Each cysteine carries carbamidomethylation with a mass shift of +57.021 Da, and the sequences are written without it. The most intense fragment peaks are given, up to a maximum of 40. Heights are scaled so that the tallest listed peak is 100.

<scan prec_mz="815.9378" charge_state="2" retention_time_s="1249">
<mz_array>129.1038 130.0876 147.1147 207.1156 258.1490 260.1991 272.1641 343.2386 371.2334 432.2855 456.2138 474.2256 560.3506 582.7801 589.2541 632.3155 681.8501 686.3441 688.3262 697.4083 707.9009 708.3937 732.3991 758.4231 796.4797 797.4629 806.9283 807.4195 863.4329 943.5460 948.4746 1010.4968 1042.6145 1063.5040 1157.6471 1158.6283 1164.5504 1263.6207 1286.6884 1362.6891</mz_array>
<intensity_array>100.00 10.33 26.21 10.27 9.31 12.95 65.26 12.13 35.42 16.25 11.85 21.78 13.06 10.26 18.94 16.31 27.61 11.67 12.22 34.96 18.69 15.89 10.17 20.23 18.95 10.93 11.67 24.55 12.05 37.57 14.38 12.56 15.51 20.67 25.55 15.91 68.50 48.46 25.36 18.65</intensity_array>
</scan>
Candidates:
#1 DTKEDVFVHQTAIK - 99%
PTMs: none | Chemical formula: C72H115N19O24 | Theoretical neutral mass: 1629.8362 Da | Cleavages seen: 12 of 13 | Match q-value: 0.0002 | Neutral mass: 1629.861 Da | Cleavage: one end was not made by the enzyme | Order not fixed by the main ion series: T11-A12
What each peak is:
129.1038,y1-H2O
130.0876,y1-NH3
147.1147,y1
258.1490,internal KE
260.1991,y2
432.2855,y4
456.2138,b4-H2O
474.2256,b4
560.3506,y5
589.2541,b5
686.3441,b12²⁺
688.3262,b6
697.4083,y6
707.9009,y12²⁺
758.4231,y13²⁺
796.4797,y7
806.9283,parent-H2O²⁺
807.4195,parent-NH3²⁺
943.5460,y8
1042.6145,y9
1157.6471,y10
1286.6884,y11

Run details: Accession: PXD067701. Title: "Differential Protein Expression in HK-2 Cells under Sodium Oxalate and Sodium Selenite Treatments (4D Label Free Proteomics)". Source organism: Homo sapiens. Conditions of this sample: strain: HK-2; material: cells. enzyme=trypsin. Instrument: Q Exactive (fragmentation by HCD).